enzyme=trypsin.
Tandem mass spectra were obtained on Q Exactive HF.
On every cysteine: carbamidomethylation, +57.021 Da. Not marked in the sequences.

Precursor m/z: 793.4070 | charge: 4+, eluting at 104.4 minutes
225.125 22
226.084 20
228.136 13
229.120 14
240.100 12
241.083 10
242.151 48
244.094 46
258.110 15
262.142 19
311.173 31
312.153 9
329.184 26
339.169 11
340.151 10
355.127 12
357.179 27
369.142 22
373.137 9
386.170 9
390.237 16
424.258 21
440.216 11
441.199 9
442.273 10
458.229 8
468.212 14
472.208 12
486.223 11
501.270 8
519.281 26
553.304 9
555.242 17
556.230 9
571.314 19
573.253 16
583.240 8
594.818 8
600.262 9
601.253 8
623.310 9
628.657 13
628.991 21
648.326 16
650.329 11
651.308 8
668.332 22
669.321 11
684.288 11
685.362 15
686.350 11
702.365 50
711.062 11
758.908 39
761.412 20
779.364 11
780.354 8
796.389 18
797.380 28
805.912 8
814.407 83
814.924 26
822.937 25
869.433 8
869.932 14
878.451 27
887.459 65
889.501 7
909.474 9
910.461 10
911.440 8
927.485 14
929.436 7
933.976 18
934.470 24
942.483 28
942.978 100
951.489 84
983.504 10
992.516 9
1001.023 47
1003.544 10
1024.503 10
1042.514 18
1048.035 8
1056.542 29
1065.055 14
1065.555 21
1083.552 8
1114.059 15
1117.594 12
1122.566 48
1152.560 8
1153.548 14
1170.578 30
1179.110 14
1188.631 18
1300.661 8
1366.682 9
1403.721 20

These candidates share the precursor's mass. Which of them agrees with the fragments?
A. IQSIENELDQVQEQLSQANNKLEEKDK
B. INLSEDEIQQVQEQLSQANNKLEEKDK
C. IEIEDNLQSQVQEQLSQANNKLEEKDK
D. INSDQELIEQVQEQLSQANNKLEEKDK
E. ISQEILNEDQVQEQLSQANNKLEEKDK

A. Matched b and y ions by option: 31 for A, 21 for B, 20 for C, 21 for D and 26 for E.

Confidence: very strong, 99%
Peak annotations: [(225.125, "b(2)-NH3"), (226.084, "internal EN-H2O"), (228.136, "internal QV"), (229.120, "internal LD"), (240.100, "internal QE-H2O"), (242.151, "b(2)"), (244.094, "internal EN"), (258.110, "internal QE"), (262.142, "y(2)"), (311.173, "b(3)-H2O"), (329.184, "b(3)"), (339.169, "internal IEN-H2O"), (355.127, "internal ENE-H2O"), (357.179, "internal IEN"), (373.137, "internal ENE"), (386.170, "internal QEQ"), (390.237, "y(3)"), (424.258, "b(4)-H2O"), (442.273, "b(4)"), (458.229, "internal QSIE"), (472.208, "internal NELD"), (486.223, "internal IENE"), (501.270, "y(4)-H2O"), (519.281, "y(4)"), (553.304, "b(5)-H2O"), (571.314, "b(5)"), (594.818, "y(10)++"), (648.326, "y(5)"), (650.329, "y(11)-NH3++"), (668.332, "b(6)-NH3"), (685.362, "b(6)"), (702.365, "y(12)++"), (758.908, "y(13)++"), (761.412, "y(6)"), (796.389, "b(7)-H2O"), (797.380, "b(7)-NH3"), (814.407, "b(7)"), (822.937, "y(14)++"), (878.451, "y(15)-H2O++"), (887.459, "y(15)++"), (889.501, "y(7)"), (909.474, "b(8)-H2O"), (910.461, "y(23)+++"), (927.485, "b(8)"), (942.483, "y(16)-H2O++"), (942.978, "y(16)-NH3++"), (951.489, "y(16)++"), (992.516, "y(17)-NH3++"), (1001.023, "y(17)++"), (1003.544, "y(8)"), (1024.503, "b(9)-H2O"), (1042.514, "b(9)"), (1056.542, "y(18)-NH3++"), (1065.055, "y(18)++"), (1065.555, "y(18)++ isotope"), (1114.059, "y(19)-NH3++"), (1117.594, "y(9)"), (1122.566, "y(19)++"), (1152.560, "b(10)-H2O"), (1153.548, "b(10)-NH3"), (1170.578, "b(10)"), (1179.110, "y(20)++"), (1188.631, "y(10)"), (1300.661, "y(22)++"), (1403.721, "y(12)")]